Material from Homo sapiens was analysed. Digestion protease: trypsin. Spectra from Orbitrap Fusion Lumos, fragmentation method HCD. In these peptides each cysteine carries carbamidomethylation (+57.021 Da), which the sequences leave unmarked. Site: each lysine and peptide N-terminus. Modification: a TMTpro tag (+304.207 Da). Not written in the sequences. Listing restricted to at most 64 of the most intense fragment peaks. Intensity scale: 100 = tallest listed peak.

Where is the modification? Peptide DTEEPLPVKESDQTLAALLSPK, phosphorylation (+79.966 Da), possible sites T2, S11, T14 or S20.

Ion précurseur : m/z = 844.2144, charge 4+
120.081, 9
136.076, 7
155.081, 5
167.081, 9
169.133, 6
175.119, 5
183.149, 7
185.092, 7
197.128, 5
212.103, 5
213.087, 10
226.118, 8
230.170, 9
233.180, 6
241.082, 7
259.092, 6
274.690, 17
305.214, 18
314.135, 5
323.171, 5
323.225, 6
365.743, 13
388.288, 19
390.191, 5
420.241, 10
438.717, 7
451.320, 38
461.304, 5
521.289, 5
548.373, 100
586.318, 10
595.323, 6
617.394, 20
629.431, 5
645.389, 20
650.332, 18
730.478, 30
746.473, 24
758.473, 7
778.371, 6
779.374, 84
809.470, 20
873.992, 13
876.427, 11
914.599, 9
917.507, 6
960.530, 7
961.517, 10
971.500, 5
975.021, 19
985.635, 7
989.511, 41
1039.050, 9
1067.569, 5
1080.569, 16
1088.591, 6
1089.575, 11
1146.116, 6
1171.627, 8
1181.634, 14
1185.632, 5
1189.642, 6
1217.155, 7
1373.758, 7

The modification resides on S20; written in full, DTEEPLPVKESDQTLAALLS(ph)PK. b14++ at 1089.575, b16++ at 1181.634 and b17++ at 1217.155 can be explained by S20 but not by T14. S20 fits b12++ at 975.021, b14++ at 1089.575 and b16++ at 1181.634; the alternative, S11, fails to. The modification must be on S20, not on T2, to fit b4 at 779.374, b9++ at 809.470 and b6 at 989.511.

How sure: high
Peaks accounted for:
m/z 451.320: y1 +K
m/z 548.373: y2 +P
m/z 274.690: y2++
m/z 420.241: b1 +D
m/z 521.289: b2 +T
m/z 650.332: b3 +E
m/z 779.374: b4 +E
m/z 876.427: b5 +P
m/z 989.511: b6 +L
m/z 1185.632: b8 +PV
m/z 809.470: b9++ +K
m/z 873.992: b10++ +E
m/z 917.507: b11++ +S
m/z 975.021: b12++ +D
m/z 1039.050: b13++ +Q
m/z 1089.575: b14++ +T
m/z 1146.116: b15++ +L
m/z 1181.634: b16++ +A
m/z 1217.155: b17++ +A
m/z 617.394: y3-H3PO4
m/z 730.478: y4-H3PO4
m/z 365.743: y4-H3PO4++
m/z 914.599: y6-H3PO4
m/z 985.635: y7-H3PO4
m/z 971.500: b6-H2O
m/z 1080.569: b14-H2O++
m/z 961.517: a6
m/z 169.133: int. PV-CO
m/z 197.128: int. PV
m/z 241.082: int. EE-H2O
m/z 259.092: int. EE
m/z 629.431: int. PVK
m/z 758.473: int. PVKE
m/z 960.530: int. PVKESD
m/z 305.214: cleaved tag